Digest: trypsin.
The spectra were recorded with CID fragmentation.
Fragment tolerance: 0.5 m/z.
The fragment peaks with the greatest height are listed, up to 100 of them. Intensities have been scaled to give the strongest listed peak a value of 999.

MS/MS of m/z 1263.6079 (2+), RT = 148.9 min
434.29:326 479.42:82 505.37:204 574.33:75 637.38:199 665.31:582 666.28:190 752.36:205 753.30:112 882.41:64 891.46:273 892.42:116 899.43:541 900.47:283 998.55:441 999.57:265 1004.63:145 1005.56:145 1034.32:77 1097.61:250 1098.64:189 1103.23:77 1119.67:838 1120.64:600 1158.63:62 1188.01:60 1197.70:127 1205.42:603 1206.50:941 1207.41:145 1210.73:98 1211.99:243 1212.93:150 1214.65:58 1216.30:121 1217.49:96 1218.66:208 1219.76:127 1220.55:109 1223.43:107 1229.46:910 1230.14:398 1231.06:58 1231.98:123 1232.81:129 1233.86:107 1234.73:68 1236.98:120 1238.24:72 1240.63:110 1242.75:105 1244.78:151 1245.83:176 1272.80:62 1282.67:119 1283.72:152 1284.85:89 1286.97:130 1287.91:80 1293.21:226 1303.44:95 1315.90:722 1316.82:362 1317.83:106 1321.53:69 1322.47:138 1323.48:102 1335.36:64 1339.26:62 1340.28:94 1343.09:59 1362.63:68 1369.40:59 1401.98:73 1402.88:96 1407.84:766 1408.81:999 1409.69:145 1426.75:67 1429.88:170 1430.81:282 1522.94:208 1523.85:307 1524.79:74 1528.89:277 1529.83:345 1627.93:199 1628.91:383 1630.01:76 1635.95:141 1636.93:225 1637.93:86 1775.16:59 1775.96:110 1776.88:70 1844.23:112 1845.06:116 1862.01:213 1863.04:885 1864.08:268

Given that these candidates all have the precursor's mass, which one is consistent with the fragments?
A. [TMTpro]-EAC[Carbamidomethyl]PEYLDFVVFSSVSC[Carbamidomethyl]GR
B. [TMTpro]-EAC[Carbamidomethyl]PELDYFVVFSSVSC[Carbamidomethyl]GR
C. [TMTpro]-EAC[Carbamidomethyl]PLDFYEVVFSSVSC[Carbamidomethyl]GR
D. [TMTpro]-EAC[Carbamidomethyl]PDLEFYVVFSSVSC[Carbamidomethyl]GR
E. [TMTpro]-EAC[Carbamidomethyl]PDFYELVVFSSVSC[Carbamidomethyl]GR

B, which is [TMTpro]-EAC[Carbamidomethyl]PELDYFVVFSSVSC[Carbamidomethyl]GR.

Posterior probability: 0.99
Annotated peaks: 434.29 is b1; 505.37 is b2; 637.38 is a3; 665.31 is y6; 666.28 is y6 M+1; 752.36 is y7; 753.30 is y7 M+1; 882.41 is y8-NH3; 891.46 is b5; 892.42 is b5 M+1; 899.43 is y8; 900.47 is y8 M+1; 998.55 is y9; 999.57 is y9 M+1; 1004.63 is b6; 1097.61 is y10; 1098.64 is y10 M+1; 1119.67 is b7; 1120.64 is b7 M+1; 1244.78 is y11; 1282.67 is b8; 1407.84 is y12; 1528.89 is b10; 1627.93 is b11; 1635.95 is y14; 1862.01 is y16 or b13